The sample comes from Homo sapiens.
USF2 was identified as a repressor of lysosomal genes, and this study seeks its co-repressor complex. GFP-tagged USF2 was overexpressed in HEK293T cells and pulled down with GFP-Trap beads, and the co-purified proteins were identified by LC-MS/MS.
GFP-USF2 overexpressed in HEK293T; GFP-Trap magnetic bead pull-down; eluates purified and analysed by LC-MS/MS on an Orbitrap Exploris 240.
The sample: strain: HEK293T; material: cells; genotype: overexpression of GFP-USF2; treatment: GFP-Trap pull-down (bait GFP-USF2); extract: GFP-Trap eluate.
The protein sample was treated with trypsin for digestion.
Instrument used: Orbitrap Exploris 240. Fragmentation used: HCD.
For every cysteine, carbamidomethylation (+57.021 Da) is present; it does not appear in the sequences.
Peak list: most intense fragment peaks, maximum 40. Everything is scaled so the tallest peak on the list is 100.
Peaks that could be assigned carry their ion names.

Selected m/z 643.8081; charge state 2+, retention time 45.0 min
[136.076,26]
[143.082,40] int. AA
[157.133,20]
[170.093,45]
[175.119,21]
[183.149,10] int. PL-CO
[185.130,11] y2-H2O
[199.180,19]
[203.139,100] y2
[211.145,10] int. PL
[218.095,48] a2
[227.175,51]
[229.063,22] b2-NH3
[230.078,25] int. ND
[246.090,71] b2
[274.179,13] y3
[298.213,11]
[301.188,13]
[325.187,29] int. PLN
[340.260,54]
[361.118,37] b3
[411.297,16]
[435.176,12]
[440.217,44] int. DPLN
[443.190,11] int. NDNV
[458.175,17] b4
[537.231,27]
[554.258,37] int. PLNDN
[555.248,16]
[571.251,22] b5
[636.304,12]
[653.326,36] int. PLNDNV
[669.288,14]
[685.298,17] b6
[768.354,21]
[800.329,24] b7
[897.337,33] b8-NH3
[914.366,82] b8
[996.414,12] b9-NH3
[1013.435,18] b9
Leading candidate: NMDPLNDNVAAL, confident, 99%
Molecular formula: C53H87N15O20S
Mass error: +3.4 ppm
Bond coverage: 9 of 11
Protein: Myosin-14 (MYH14, Q7Z406)
Residues: 614-625
Taxon: Homo sapiens
Neutral mass: 1285.602 Da
Specificity: one end was not made by the enzyme
Stretches of unproven order: N1-M2, A11-L12